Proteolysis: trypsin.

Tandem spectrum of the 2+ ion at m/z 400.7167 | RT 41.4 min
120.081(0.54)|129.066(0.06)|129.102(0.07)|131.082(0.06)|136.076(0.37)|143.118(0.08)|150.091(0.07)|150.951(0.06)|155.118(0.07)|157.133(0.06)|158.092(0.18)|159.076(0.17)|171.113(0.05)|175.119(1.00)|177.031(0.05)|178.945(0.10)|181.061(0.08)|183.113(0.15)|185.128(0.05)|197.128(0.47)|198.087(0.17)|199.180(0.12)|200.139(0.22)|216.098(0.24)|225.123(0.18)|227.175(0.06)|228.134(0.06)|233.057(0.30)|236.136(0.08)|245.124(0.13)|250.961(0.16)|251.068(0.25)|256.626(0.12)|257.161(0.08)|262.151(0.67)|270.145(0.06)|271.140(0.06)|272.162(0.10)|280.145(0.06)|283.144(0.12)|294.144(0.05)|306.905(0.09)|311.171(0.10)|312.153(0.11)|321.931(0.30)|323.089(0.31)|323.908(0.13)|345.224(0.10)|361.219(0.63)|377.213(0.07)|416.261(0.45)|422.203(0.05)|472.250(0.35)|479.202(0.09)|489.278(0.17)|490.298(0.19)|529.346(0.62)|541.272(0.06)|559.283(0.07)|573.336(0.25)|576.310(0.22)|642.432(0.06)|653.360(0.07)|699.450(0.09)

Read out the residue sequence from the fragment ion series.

Precursor (2+) at m/z 400.7167: neutral mass 799.419 Da.

Start at 19.018 (water plus a proton) and follow the y series from the C-terminus:
y1 175.119: +156.101 = R
y2 262.151: +87.032 = S
y3 361.219: +99.068 = V
y4 489.278: +128.059 = Q
y5 576.310: +87.032 = S
MH+ exceeds the last y ion by 224.12, corresponding to a gap, not read here

Stepping through the b ions from the N-terminus, beginning from a proton (1.007):
b? 225.123: +224.116 = a gap, not read here
b? 312.153: +87.030 = S

What the steps support is (224.116 Da)SQVSR; they leave the rest open.

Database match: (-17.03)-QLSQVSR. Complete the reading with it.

(-17.03)-QL weighs 224.116, for the gap of 224.116.
The whole peptide comes to 799.419 Da, against 799.419 measured.

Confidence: very strong
Assigned peaks: 175.119 -> y1; 262.151 -> y2; 361.219 -> y3; 489.278 -> y4; 576.310 -> y5; 225.123 -> b2; 312.153 -> b3; 158.092 -> y1-NH3; 245.124 -> y2-NH3; 472.250 -> y4-NH3; 236.136 -> y4-H2O++; 559.283 -> y5-NH3; 280.145 -> y5-NH3++; 294.144 -> b3-H2O; 422.203 -> b4-H2O; 197.128 -> a2